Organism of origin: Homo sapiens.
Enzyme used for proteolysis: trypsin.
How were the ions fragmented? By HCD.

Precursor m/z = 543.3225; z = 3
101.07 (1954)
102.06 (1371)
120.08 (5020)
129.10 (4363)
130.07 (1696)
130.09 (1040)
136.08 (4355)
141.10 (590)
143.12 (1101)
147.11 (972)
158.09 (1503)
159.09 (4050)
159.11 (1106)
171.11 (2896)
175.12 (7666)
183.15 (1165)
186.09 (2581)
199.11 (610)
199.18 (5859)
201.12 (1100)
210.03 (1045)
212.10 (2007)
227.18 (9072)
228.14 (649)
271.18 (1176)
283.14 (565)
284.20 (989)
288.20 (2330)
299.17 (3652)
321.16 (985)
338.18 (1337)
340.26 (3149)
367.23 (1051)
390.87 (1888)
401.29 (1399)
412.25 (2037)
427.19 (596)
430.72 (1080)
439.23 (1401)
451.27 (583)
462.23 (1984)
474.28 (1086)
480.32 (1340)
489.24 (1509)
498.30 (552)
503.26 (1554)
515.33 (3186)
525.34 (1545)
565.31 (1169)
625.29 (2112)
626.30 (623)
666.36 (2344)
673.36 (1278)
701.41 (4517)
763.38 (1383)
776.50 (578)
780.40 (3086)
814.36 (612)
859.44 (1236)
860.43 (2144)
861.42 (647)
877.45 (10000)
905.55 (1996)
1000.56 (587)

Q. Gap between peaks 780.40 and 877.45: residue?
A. Observed 97.05, residue mass 97.05, matched to proline (P).

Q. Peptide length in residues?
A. 14 residues long.

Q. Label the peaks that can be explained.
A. y7 (877.45), b2 (227.18), y1 (175.12), a2 (199.18), immonium Y (136.08), internal-LGQ (299.17), b3 (340.26), y6 (780.40), internal-LG (171.11), internal-GQ (186.09), y5 (666.36), y7-NH3 (860.43), internal-LLGQ (412.25), internal-PN (212.10), immonium Q (101.07), y1-NH3 (158.09), y7^2 (439.23), y6-NH3 (763.38), y2 (338.18), y7-H2O (859.44), y4 (565.31), internal-LG-CO (143.12), y7-NH3^2 (430.72), internal-LLG (284.20), y2-NH3 (321.16), internal-NI (228.14), internal-PNTN (427.19), y3 (451.27)

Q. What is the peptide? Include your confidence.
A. ILLLGQIPNTNIYR
Probability correct: 99%

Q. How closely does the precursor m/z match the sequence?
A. By calculation the m/z is 543.3225, which means an error of 0.0 ppm.

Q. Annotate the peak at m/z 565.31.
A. The signal at m/z 565.31 is annotated y4: the last 4 residues (NIYR), charge 1+.

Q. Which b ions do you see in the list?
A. b2 and b3.

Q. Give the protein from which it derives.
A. Testis anion transporter 1 (SLC26A8, Q96RN1), residues 526 to 539.